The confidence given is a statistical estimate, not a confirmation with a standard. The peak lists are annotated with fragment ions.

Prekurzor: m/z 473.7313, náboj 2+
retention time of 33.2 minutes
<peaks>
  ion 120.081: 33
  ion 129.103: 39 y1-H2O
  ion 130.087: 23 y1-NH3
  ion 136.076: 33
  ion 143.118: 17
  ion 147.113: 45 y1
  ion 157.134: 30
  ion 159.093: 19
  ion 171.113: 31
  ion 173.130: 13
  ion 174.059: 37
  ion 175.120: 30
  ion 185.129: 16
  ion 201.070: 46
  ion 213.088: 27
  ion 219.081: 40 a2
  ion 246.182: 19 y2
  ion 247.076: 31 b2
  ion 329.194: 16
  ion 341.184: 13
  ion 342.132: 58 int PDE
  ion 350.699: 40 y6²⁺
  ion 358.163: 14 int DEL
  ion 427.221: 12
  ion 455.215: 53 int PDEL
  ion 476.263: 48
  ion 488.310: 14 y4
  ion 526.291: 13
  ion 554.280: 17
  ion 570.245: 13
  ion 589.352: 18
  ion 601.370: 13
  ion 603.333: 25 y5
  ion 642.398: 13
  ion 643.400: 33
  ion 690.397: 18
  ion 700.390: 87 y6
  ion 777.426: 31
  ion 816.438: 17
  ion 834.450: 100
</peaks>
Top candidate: MDPDELVK
Posterior probability: 0.99
Next best: none close
Theoretical neutral mass: 945.4477 Da
Error: +0.3 ppm
Intensity explained: 41%
Bond coverage: 5 of 7
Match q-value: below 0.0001
Probably co-isolated: IGSTIFGPR, charge 2, m/z 474.27; its peaks: 171.113 is b2 | 175.120 is y1 | 329.194 is y3 | 476.263 is y4 | 589.352 is y5 | 690.397 is y6 | 777.426 is y7 | 834.450 is y8

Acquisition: For digestion, trypsin was used. The spectra were recorded with HCD fragmentation.